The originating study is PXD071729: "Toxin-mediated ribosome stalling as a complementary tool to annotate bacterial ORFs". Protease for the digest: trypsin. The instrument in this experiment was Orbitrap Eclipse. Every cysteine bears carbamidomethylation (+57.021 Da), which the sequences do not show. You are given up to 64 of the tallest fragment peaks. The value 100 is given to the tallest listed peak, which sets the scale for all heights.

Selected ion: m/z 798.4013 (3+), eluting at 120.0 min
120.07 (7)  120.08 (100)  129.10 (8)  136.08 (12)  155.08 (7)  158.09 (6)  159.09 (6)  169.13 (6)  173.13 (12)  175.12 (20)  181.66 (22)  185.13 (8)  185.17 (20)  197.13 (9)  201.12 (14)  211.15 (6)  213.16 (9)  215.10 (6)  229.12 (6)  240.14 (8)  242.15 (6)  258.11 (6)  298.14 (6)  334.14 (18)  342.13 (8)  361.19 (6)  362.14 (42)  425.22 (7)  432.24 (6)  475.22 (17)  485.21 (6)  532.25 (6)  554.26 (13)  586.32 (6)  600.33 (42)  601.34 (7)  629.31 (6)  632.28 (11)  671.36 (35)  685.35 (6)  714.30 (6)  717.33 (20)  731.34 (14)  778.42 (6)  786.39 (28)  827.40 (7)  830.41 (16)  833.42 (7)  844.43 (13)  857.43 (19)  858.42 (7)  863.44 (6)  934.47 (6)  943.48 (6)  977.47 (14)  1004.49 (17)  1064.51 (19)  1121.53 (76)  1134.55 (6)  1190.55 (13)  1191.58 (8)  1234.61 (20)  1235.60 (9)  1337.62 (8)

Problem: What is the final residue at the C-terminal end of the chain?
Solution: That is arginine (R).

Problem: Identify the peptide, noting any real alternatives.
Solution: VIPSDANFVLFGEFADAPAAWR - high

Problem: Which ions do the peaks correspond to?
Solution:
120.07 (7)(?)  120.08 (100)(imm F)  129.10 (8)(?)  136.08 (12)(?)  155.08 (7)(?)  158.09 (6)(y1-17)  159.09 (6)(imm W)  169.13 (6)(?)  173.13 (12)(?)  175.12 (20)(y1)  181.66 (22)(?)  185.13 (8)(?)  185.17 (20)(a2)  197.13 (9)(?)  201.12 (14)(?)  211.15 (6)(?)  213.16 (9)(b2)  215.10 (6)(?)  229.12 (6)(?)  240.14 (8)(int APA)  242.15 (6)(?)  258.11 (6)(int ADA)  298.14 (6)(?)  334.14 (18)(int FGE)  342.13 (8)(?)  361.19 (6)(?)  362.14 (42)(?)  425.22 (7)(?)  432.24 (6)(y3)  475.22 (17)(?)  485.21 (6)(?)  532.25 (6)(?)  554.26 (13)(?)  586.32 (6)(?)  600.33 (42)(y5)  601.34 (7)(?)  629.31 (6)(?)  632.28 (11)(?)  671.36 (35)(y6)  685.35 (6)(?)  714.30 (6)(?)  717.33 (20)(?)  731.34 (14)(?)  778.42 (6)(?)  786.39 (28)(y7)  827.40 (7)(b8-17)  830.41 (16)(?)  833.42 (7)(?)  844.43 (13)(b8)  857.43 (19)(y8)  858.42 (7)(?)  863.44 (6)(?)  934.47 (6)(?)  943.48 (6)(b9)  977.47 (14)(?)  1004.49 (17)(y9)  1064.51 (19)(?)  1121.53 (76)(?)  1134.55 (6)(?)  1190.55 (13)(y11)  1191.58 (8)(?)  1234.61 (20)(?)  1235.60 (9)(?)  1337.62 (8)(y12)

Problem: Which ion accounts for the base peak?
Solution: The peak at m/z 120.08 comes from imm F, that is, the immonium ion of phenylalanine.